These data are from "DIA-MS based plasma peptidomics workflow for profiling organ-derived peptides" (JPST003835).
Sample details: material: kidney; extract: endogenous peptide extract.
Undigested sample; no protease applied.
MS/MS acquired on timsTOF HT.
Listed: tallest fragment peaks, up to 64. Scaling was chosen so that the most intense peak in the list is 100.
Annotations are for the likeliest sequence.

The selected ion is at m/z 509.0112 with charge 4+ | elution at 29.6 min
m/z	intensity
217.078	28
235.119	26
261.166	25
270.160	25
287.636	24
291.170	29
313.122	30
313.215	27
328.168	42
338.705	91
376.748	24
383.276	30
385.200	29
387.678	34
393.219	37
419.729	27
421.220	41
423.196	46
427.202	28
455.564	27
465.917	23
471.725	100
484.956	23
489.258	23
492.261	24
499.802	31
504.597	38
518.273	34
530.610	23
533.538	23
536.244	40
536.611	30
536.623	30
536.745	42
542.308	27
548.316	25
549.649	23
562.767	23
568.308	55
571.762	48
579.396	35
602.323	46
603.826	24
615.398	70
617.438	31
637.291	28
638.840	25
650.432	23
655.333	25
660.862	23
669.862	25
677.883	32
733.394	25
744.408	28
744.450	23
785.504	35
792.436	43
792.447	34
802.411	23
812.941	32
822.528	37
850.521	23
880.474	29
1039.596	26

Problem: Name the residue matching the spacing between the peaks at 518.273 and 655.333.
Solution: With a residue mass of 137.059, histidine (H) matches the gap of 137.060.

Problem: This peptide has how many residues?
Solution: The peptide has 18 residues.

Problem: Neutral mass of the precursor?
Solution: Applying (m/z − 1.00728) × 4 yields 2032.016 Da.

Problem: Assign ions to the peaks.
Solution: y(2) (313.122) | y(6) (792.447) | b(2) (235.119) | b(5) (518.273) | b(6) (655.333) | b(6)²⁺ (328.168) | b(9)²⁺ (471.725) | b(10)²⁺ (536.244) | b(11)²⁺ (571.762) | b(15)³⁺ (536.611) | b(8)-H2O²⁺ (427.202) | b(11)-H2O²⁺ (562.767) | int. HSPV (421.220) | b(10)²⁺ M+1 (536.745)

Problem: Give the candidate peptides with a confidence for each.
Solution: {"PHSPVHSEAEAVLRPLYM": "99%"}

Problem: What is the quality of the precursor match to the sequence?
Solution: The error is -2.1 ppm, given a calculated m/z of 509.0123.